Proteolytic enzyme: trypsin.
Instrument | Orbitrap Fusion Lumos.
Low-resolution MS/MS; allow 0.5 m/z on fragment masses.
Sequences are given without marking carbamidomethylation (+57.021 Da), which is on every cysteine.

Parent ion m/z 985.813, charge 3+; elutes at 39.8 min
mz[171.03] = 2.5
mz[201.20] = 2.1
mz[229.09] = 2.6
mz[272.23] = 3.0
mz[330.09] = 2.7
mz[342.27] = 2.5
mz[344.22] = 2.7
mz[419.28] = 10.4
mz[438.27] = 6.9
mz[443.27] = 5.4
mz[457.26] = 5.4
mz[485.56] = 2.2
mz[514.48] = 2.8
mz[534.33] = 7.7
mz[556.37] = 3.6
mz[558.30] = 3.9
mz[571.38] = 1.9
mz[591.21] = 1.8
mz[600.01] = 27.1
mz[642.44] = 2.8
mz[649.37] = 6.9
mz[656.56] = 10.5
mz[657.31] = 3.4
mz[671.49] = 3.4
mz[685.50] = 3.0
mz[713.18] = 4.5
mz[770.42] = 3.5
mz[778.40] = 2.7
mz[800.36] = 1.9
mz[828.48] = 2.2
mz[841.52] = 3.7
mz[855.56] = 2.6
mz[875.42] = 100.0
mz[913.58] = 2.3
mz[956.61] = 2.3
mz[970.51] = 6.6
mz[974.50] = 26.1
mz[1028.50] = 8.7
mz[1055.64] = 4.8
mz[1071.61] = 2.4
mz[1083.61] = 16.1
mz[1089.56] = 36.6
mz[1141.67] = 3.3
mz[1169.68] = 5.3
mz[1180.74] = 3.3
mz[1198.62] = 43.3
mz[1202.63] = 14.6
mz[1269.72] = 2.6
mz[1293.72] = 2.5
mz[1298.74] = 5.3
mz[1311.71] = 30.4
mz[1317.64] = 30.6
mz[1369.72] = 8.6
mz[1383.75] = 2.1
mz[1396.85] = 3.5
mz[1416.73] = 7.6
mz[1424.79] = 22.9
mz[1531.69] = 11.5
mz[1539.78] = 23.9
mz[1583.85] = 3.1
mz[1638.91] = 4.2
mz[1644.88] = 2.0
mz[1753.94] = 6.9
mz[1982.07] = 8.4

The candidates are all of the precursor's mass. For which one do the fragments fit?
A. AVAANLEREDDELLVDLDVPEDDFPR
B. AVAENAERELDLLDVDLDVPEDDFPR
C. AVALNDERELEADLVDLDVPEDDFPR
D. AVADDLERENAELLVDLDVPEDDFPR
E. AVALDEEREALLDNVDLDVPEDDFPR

AVAENAERELDLLDVDLDVPEDDFPR, labeled B. b and y ions with a match: 19 for A, 32 for B, 23 for C, 19 for D and 19 for E.

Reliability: 0.99
Fragment ions: 272.23 is y2, 419.28 is y3, 534.33 is y4, 649.37 is y5, 778.40 is y6, 875.42 is y7, 438.27 is y7^2, 974.50 is y8, 1089.56 is y9, 1202.63 is y10, 1317.64 is y11, 1416.73 is y12, 1531.69 is y13, 1644.88 is y14, 171.03 is b2, 556.37 is b6, 685.50 is b7, 841.52 is b8, 970.51 is b9, 1083.61 is b10, 1198.62 is b11, 600.01 is b11^2, 1311.71 is b12, 656.56 is b12^2, 1424.79 is b13, 713.18 is b13^2, 1539.78 is b14, 770.42 is b14^2, 1638.91 is b15, 1753.94 is b16, 1982.07 is b18, 1071.61 is y9-H2O, 457.26 is a5, 1055.64 is a10